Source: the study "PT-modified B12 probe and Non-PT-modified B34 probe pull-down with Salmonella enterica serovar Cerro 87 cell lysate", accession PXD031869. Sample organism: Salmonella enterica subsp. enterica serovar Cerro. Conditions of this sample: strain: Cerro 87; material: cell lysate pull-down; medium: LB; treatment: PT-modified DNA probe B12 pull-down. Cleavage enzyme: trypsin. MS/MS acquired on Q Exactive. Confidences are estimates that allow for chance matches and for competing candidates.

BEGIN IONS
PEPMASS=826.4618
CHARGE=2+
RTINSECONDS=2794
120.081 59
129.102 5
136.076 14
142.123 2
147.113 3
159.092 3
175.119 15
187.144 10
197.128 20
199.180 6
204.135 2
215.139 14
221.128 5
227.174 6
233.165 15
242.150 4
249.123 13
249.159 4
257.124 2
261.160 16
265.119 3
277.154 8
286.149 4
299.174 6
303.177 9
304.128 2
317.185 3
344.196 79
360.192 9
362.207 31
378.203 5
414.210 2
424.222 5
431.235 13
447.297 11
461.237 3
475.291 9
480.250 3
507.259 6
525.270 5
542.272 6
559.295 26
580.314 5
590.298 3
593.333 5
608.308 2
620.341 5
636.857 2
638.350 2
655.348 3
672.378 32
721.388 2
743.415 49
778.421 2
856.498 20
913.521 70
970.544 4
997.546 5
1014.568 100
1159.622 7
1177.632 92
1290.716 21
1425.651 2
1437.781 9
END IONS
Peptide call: LTFLYTGLALQQQR (almost certain)
Calculated monoisotopic mass: 1650.9093 Da; Error: -0.2 ppm; Matched intensity: 93%; Bonds covered: 12 of 13; Measured neutral mass: 1650.909 Da; Order not shown by the fragments: L1-T2
Assigned peaks:
y1 +R: 175.119
y2 +Q: 303.177
y3 +Q: 431.235
y4 +Q: 559.295
y5 +L: 672.378
y6 +A: 743.415
y7 +L: 856.498
y8 +G: 913.521
y9 +T: 1014.568
y10 +Y: 1177.632
y11 +L: 1290.716
y12 +F: 1437.781
b2 +LT: 215.139
b3 +F: 362.207
b4 +L: 475.291
b5 +Y: 638.350
y2-NH3: 286.149
y3-NH3: 414.210
y4-NH3: 542.272
y5-NH3: 655.348
y9-NH3: 997.546
y10-H2O: 1159.622
y10-H2O²⁺: 580.314
y11-H2O²⁺: 636.857
b2-H2O: 197.128
b3-H2O: 344.196
b5-H2O: 620.341
b6-H2O: 721.388
a2: 187.144
a4: 447.297
TF-CO internal: 221.128
FL-CO internal: 233.165
LQ internal: 242.150
TF internal: 249.123
LY-CO internal: 249.159
QQ internal: 257.124
FL internal: 261.160
YT internal: 265.119
LY internal: 277.154
LYT-H2O internal: 360.192
LYT internal: 378.203
FLY internal: 424.222
TFLY internal: 525.270
immonium F: 120.081
immonium Y: 136.076